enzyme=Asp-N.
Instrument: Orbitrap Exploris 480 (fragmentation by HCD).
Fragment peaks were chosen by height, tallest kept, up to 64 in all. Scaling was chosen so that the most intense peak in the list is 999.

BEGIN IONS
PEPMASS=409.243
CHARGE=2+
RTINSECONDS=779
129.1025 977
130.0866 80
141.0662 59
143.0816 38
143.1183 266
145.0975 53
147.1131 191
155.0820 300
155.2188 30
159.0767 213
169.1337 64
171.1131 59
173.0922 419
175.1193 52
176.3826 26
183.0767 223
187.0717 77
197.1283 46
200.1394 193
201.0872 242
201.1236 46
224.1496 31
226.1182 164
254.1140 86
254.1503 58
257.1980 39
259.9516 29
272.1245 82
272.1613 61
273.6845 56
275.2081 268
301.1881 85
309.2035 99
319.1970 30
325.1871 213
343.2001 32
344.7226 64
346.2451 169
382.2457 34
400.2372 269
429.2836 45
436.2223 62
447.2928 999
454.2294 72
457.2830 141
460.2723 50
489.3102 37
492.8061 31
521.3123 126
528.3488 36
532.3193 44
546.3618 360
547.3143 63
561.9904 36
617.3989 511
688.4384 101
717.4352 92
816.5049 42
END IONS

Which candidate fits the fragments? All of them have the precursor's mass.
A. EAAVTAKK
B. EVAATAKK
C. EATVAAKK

Choice A, EAAVTAKK. In terms of matched b and y ions, the counts are 13 for A, 7 for B and 8 for C.

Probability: 99%
Peak identities: 129.1025 y(1)-H2O; 130.0866 y(1)-NH3; 143.0816 internal-AA; 143.1183 internal-AV-CO; 147.1131 y(1); 171.1131 internal-AV; 173.0922 a(2); 183.0767 b(2)-H2O; 200.1394 internal-AK; 201.0872 b(2); 201.1236 internal-VT; 224.1496 y(4) 2+; 254.1140 b(3)-H2O; 254.1503 internal-AVT-H2O; 257.1980 y(2)-H2O; 272.1245 b(3); 272.1613 internal-AVT; 273.6845 y(5) 2+; 275.2081 y(2); 301.1881 internal-TAK; 309.2035 y(6) 2+; 343.2001 internal-AAVT; 344.7226 y(7) 2+; 346.2451 y(3); 400.2372 p-H2O 2+; 429.2836 y(4)-H2O; 447.2928 y(4); 454.2294 b(5)-H2O; 528.3488 y(5)-H2O; 546.3618 y(5); 617.3989 y(6); 688.4384 y(7)